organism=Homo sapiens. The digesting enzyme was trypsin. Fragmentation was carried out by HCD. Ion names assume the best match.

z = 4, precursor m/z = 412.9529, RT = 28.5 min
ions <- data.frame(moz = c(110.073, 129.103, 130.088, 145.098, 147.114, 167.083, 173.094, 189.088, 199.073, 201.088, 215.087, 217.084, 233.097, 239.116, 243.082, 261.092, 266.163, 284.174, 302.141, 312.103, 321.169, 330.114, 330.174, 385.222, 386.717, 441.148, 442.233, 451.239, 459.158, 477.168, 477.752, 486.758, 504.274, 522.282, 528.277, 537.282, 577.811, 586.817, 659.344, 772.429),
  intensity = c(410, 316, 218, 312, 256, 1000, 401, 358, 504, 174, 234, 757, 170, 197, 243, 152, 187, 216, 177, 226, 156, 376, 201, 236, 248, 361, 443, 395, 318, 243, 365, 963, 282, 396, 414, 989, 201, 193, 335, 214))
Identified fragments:
- y1, 147.11
- y2, 284.17
- y3, 385.22
- y4, 522.28
- y5, 659.34
- y5^2+, 330.17
- y6, 772.43
- y6^2+, 386.72
- y7^2+, 451.24
- y8^2+, 486.76
- y9^2+, 537.28
- y10^2+, 586.82
- b2, 261.09
- b4, 477.17
- y1-H2O, 129.10
- y1-NH3, 130.09
- y2-H2O, 266.16
- y4-H2O, 504.27
- y5-H2O^2+, 321.17
- y7-H2O^2+, 442.23
- y8-H2O^2+, 477.75
- y9-H2O^2+, 528.28
- y10-H2O^2+, 577.81
- b2-H2O, 243.08
- b3-H2O, 330.11
- b4-H2O, 459.16
- a2, 233.10
- internal TA-CO, 145.10
- internal TA, 173.09
- internal SE-CO, 189.09
- internal SE-H2O, 199.07
- internal AE, 201.09
- internal SE, 217.08
- internal HT, 239.12
- imm H, 110.07
Proposed sequence: EMSEVTAELHHTHK (0.99)
Modifications: none; Molecular formula: C69H109N21O24S; Matched intensity: 86%; Source protein: Centrosomal protein of 72 kDa (CEP72, Q9P209); Position in protein: 498-511; Taxon: Homo sapiens; Order not shown by the fragments: E1-M2, S3-E4